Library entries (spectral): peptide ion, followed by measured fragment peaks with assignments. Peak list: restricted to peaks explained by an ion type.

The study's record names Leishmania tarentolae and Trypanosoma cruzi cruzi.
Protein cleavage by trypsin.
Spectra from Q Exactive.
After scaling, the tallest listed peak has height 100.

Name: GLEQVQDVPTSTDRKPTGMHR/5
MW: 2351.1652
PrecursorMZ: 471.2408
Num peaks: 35
171.113 100 b2+
175.119 56 y1+
181.098 10 int. PT-H2O
199.108 33 int. PT
228.135 17 int. QV
230.114 6 int. EQ-CO
240.098 42 int. EQ-H2O
244.093 30 int. QD
258.109 42 int. EQ
300.155 27 b3+
301.151 16 y5++
339.166 18 int. EQV-H2O
343.162 27 int. VQD
357.177 7 int. EQV
400.221 21 a4+
428.214 30 b4+
483.257 8 y8-NH3++
491.774 18 y8++
495.253 60 y13+++
499.289 10 a5+
500.238 11 y4+
510.257 12 b5-NH3+
527.283 32 b5+
599.811 8 y10++
601.288 9 y5+
634.815 8 y11-NH3++
643.327 65 y11++
684.842 12 y12-H2O++
693.850 70 y12++
698.341 23 y6+
733.371 6 y13-H2O++
742.378 47 y13++
753.348 6 b7-NH3+
770.367 22 b7+
826.438 6 y7+
Match probability: 0.99